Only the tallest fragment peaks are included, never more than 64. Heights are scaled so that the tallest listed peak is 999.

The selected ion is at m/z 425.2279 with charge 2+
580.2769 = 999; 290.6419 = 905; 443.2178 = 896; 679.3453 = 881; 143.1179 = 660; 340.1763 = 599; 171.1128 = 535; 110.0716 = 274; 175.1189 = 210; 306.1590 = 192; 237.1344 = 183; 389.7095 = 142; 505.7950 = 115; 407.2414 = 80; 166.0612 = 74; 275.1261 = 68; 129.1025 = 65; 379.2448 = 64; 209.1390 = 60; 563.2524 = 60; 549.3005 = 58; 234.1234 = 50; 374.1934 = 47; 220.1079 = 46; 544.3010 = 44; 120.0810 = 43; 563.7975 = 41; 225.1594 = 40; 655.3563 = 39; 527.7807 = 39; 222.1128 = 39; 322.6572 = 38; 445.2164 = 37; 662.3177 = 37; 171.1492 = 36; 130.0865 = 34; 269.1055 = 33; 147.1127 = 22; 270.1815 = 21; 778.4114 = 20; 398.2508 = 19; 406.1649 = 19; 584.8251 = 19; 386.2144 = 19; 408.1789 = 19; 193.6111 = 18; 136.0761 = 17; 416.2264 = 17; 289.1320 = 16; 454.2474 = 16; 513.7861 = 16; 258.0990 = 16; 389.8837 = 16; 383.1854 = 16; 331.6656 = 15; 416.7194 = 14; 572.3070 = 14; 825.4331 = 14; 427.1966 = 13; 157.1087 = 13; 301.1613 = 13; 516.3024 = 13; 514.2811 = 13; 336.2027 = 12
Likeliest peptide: AVVHHMR 0.99
Modified residues: none; Formula: C36H60N14O8S; Precursor error: -3.1 ppm; Cleavages seen: 6 of 6; Source protein: Calcium/calmodulin-dependent protein kinase type 1G (CAMK1G, Q96NX5); Protein positions: 312-318; Species: Homo sapiens; Neutral mass: 848.441 Da
Fragment assignments:
ion	m/z
y1	175.1189
y2	306.1590
y3	443.2178
y4	580.2769
y4^2	290.6419
y5	679.3453
y5^2	340.1763
y6	778.4114
y6^2	389.7095
b2	171.1128
b3	270.1815
b4	407.2414
b5	544.3010
y1-H2O	157.1087
y2-NH3	289.1320
y4-NH3	563.2524
y5-NH3	662.3177
y5-NH3^2	331.6656
a2	143.1179
a4	379.2448
a5	516.3024
parent-H2O^2	416.2264
parent-NH3^2	416.7194
internal VH-CO	209.1390
internal VH	237.1344
internal HM	269.1055
internal HH	275.1261
internal VVH	336.2027
internal VHH	374.1934
internal HHM	406.1649
immonium H	110.0716

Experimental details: Sample from Homo sapiens. The spectra were recorded with HCD fragmentation.